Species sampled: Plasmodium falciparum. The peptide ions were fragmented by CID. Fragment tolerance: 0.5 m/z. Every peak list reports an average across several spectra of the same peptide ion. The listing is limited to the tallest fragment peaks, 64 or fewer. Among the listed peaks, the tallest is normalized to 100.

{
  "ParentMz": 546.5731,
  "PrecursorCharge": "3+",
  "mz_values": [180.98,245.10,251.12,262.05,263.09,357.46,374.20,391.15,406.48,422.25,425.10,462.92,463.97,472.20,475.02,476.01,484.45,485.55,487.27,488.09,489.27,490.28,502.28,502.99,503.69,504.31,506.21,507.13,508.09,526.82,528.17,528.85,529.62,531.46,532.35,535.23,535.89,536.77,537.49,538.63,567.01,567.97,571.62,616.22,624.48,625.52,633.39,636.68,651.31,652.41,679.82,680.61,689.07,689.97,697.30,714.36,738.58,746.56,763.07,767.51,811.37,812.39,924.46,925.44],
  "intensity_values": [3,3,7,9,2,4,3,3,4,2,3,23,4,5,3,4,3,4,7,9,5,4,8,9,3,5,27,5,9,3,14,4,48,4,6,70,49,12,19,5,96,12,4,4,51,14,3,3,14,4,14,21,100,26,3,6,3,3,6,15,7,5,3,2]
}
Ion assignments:
- y3 +NLK, 374.20
- y5 +YN, 651.31
- y6 +C[+57.0215], 811.37
- y7 +I, 924.46
- y7 2+, 462.92
- y9 2+ +AH, 567.01
- y10 2+ +D, 624.48
- y11 2+ +E, 689.07
- b2 +NM[+15.9949], 262.05
- b3 +E, 391.15
- b4 +D, 506.21
- b6 +AH, 714.36
- y11-H2O 2+, 679.82
- b4-H2O, 488.09
- b4 iso1, 507.13
- y5 iso1, 652.41
- y7 iso1, 925.44
Best match: NM[+15.9949]EDAHIC[+57.0215]YNNLK
Est. probability: 0.99
Other possibilities: none in contention
Formula: C67H104N20O24S2 | Theoretical neutral mass: 1636.6974 Da | Matched intensity: 45% | Backbone bonds with an ion: 7 of 12 | Order not shown by the fragments: N1-M2, A5-H6, Y9-N10, N11-K13